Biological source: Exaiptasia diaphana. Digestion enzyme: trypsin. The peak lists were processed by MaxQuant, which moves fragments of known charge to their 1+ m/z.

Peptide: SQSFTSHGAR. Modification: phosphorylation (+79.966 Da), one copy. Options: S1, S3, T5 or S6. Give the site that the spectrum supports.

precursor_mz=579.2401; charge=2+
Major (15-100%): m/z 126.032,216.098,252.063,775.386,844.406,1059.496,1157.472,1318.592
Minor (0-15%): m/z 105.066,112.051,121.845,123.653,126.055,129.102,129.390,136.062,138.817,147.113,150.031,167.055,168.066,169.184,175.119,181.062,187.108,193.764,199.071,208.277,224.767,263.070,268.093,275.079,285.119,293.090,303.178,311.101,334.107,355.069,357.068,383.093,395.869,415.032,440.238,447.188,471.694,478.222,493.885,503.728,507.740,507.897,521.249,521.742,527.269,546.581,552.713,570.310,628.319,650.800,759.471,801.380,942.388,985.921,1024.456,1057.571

S3 fits b2 at 216.098, y8(2+) at 471.694 and y8 at 942.388; the alternative, S1, fails to. A fit to b3 at 383.093, y6 at 628.319 and y7 at 775.386 is obtained with S3 and not with T5. Modification at S3 explains y5 at 527.269, y6 at 628.319 and y7 at 775.386; modification at S6 does not. The site of modification is S3; the peptide is SQS(ph)FTSHGAR.

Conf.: 0.99
Fragment assignments: 175.119 y1; 199.071 b2-17; 216.098 b2; 285.119 b3-98; 303.178 y3; 383.093 b3; 440.238 y4; 471.694 y8(2+); 527.269 y5; 628.319 y6; 775.386 y7; 844.406 y8-98; 942.388 y8; 1157.472 parent